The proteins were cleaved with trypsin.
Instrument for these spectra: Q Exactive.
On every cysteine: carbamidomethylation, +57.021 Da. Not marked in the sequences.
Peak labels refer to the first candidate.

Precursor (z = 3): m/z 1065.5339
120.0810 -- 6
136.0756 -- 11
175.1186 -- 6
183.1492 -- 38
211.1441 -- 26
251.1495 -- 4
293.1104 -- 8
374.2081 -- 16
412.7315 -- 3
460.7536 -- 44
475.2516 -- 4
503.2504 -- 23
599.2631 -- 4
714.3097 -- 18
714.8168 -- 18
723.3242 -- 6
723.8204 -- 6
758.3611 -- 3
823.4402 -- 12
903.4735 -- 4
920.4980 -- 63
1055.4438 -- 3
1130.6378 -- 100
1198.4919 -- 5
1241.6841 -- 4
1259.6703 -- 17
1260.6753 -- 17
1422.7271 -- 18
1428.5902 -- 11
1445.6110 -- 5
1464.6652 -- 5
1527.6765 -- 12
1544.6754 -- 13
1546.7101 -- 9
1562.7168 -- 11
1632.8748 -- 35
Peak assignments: 175.1186 -> y1 | 823.4402 -> y6 | 920.4980 -> y7 | 460.7536 -> y7++ | 1130.6378 -> y9 | 1259.6703 -> y10 | 1422.7271 -> y11 | 1632.8748 -> y13 | 1562.7168 -> b13 | 903.4735 -> y7-NH3 | 1241.6841 -> y10-H2O | 1198.4919 -> b10-NH3 | 599.2631 -> b10-H2O++ | 1445.6110 -> b12-H2O | 723.3242 -> b12-H2O++ | 723.8204 -> b12-NH3++ | 1544.6754 -> b13-H2O | 183.1492 -> internal-PI-CO | 211.1441 -> internal-PI | 293.1104 -> internal-YE | 374.2081 -> internal-PIY | 503.2504 -> internal-PIYE | 120.0810 -> imm F | 136.0756 -> imm Y | 1260.6753 -> y10 isotope
Leading candidate: QYVDEDHTLNFTVPIYEPLPPQYFIR
Assignment confidence: 0.90
Mods: none | Mass error: +1.2 ppm | Cleavages seen: 7 of 25 | Observed mass: 3193.580 Da | Order not shown by the fragments: Q1-V13, P14-I15, P18-L19, P21-I25